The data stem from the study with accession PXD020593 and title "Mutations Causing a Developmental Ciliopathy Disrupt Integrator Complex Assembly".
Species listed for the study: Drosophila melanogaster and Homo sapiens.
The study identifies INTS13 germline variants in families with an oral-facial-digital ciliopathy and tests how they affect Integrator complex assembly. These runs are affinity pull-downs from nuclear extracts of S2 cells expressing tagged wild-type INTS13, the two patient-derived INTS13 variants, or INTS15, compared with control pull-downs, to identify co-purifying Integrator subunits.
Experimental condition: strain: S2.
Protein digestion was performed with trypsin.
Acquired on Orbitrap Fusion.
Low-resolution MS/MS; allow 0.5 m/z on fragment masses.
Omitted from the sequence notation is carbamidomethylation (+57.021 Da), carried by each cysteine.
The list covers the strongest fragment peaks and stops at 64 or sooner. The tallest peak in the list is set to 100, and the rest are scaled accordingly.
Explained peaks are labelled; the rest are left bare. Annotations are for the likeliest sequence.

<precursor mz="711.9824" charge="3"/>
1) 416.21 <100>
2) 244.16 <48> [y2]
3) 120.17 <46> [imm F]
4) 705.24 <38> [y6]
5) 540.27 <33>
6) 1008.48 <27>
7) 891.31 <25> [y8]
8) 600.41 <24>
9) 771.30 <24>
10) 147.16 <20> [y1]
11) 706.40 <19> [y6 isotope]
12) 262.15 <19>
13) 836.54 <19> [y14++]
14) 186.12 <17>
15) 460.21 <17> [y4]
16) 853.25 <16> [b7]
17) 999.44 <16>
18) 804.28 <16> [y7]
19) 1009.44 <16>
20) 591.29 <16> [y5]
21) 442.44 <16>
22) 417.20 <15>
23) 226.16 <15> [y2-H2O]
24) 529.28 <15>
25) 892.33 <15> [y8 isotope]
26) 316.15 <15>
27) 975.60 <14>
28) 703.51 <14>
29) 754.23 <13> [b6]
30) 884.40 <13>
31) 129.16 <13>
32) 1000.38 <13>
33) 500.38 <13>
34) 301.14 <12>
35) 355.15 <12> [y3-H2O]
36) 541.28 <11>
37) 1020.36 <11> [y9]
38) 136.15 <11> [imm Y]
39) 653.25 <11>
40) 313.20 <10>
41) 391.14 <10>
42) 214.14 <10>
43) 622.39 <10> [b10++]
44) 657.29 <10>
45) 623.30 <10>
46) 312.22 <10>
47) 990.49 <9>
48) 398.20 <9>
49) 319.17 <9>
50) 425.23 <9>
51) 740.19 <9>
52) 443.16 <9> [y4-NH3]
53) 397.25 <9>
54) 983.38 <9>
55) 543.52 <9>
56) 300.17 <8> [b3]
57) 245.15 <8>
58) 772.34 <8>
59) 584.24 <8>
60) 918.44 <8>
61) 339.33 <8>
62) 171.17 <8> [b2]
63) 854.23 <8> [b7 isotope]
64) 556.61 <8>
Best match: IGEYCMVFNESVNMSEPK, 0.99
Formula: C91H140N22O31S3 | Calculated mass: 2132.9217 Da | Precursor mass error: +1.7 ppm | Intensity explained: 39% | Backbone bonds with an ion: 13 of 17 | Protein: SOSS complex subunit B homolog (CG5181, Q9VM17) | Position in protein: 97-114 | Species: Drosophila melanogaster | Observed mass: 2132.925 Da | Order taken from the database: I1-G2, C5-M6, F8-N9, S15-E16